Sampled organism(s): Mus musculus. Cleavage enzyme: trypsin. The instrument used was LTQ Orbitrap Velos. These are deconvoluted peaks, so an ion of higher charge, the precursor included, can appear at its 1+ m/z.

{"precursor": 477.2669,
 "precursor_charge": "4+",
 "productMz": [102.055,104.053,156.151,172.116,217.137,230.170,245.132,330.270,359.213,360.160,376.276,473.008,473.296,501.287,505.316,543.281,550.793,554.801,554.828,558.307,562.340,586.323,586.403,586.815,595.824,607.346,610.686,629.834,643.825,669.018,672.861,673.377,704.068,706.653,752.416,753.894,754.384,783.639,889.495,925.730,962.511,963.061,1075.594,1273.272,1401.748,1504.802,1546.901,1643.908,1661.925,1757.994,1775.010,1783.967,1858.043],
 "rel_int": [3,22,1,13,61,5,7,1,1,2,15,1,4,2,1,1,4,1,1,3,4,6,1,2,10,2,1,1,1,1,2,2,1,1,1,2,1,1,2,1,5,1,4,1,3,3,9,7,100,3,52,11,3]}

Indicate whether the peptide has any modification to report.
Yes, the peptide carries a TMT 6/10/11-plex tag on K4 and a TMT 6/10/11-plex tag on K12.

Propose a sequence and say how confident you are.
1) MIDK[TMT6plex]NLREDGEK[TMT6plex], very strong

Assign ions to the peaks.
1661.925 y10
217.137 a2
1775.010 y11
104.053 imm. M
376.276 y1
1546.901 y9
1643.908 y10-H2O
245.132 b2
586.323 y8-H2O^2
230.170 cleaved tag
962.511 y6
1075.594 y7
562.340 y3
473.296 int. DK[TMT6plex]
1401.748 b10
1757.994 y11-NH3
102.055 imm. E
360.160 b3
672.861 b9^2
586.815 y8-NH3^2
473.008 precursor-NH3^4
359.213 b4^2
505.316 y2

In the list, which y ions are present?
y1, y2, y3, y6, y7, y9, y10 and y11.

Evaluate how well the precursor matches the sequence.
Calculation gives m/z 477.2672, hence an error of -0.5 ppm.

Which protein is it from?
Guanine nucleotide-binding protein G(i) subunit alpha-2 (Gnai2, P08752), residues 18 to 29.